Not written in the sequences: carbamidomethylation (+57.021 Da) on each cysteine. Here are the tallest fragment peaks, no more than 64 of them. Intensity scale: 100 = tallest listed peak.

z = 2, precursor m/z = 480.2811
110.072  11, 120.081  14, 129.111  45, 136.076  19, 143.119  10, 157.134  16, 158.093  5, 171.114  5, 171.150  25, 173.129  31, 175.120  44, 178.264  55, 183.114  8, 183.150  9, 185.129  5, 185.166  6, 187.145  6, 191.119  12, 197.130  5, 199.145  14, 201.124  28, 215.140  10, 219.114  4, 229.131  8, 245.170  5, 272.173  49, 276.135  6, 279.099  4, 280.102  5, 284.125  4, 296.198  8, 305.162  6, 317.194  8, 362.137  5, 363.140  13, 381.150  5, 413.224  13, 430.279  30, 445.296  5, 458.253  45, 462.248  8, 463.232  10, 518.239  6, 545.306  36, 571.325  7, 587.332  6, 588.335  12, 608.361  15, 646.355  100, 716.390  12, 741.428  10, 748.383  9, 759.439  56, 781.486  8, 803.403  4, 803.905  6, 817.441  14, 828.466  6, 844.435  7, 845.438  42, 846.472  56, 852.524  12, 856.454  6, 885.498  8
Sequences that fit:
1) LSITDLAAR (0.99)
Mods: none | Elemental formula: C41H74N12O14 | Monoisotopic mass: 958.5447 Da | Error: +3.0 ppm | Explained intensity: 45% | Cleavages seen: 7 of 8 | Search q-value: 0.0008 | Protein: Proline dehydrogenase protein (putR, Q2JYR1) | Taxon: Rhizobium etli | Neutral mass: 958.548 Da
Ions assigned:
110.072  11 <unknown>, 120.081  14 <unknown>, 129.111  45 <unknown>, 136.076  19 <unknown>, 143.119  10 <unknown>, 157.134  16 <internal LA-CO>, 158.093  5 <y1-NH3>, 171.114  5 <unknown>, 171.150  25 <unknown>, 173.129  31 <a2>, 175.120  44 <y1>, 178.264  55 <unknown>, 183.114  8 <b2-H2O>, 183.150  9 <unknown>, 185.129  5 <internal LA>, 185.166  6 <unknown>, 187.145  6 <internal IT-CO>, 191.119  12 <unknown>, 197.130  5 <internal IT-H2O>, 199.145  14 <unknown>, 201.124  28 <b2>, 215.140  10 <internal IT>, 219.114  4 <unknown>, 229.131  8 <y2-NH3>, 245.170  5 <unknown>, 272.173  49 <unknown>, 276.135  6 <unknown>, 279.099  4 <unknown>, 280.102  5 <unknown>, 284.125  4 <unknown>, 296.198  8 <b3-H2O>, 305.162  6 <unknown>, 317.194  8 <y3>, 362.137  5 <unknown>, 363.140  13 <unknown>, 381.150  5 <unknown>, 413.224  13 <unknown>, 430.279  30 <y4>, 445.296  5 <unknown>, 458.253  45 <unknown>, 462.248  8 <unknown>, 463.232  10 <unknown>, 518.239  6 <unknown>, 545.306  36 <y5>, 571.325  7 <unknown>, 587.332  6 <unknown>, 588.335  12 <unknown>, 608.361  15 <unknown>, 646.355  100 <y6>, 716.390  12 <unknown>, 741.428  10 <y7-H2O>, 748.383  9 <unknown>, 759.439  56 <y7>, 781.486  8 <unknown>, 803.403  4 <unknown>, 803.905  6 <unknown>, 817.441  14 <unknown>, 828.466  6 <y8-H2O>, 844.435  7 <unknown>, 845.438  42 <unknown>, 846.472  56 <y8>, 852.524  12 <unknown>, 856.454  6 <unknown>, 885.498  8 <unknown>

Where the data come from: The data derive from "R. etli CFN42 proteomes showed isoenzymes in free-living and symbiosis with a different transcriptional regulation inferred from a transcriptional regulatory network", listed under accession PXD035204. Species: Rhizobium etli CFN 42. Recorded for this sample: strain: CFN42; material: bacteroids from root nodules; setting: symbiosis with Phaseolus vulgaris; time: 18 days post-inoculation. The peptides result from digestion with trypsin. For these measurements the instrument was LTQ and fragmentation was done by HCD.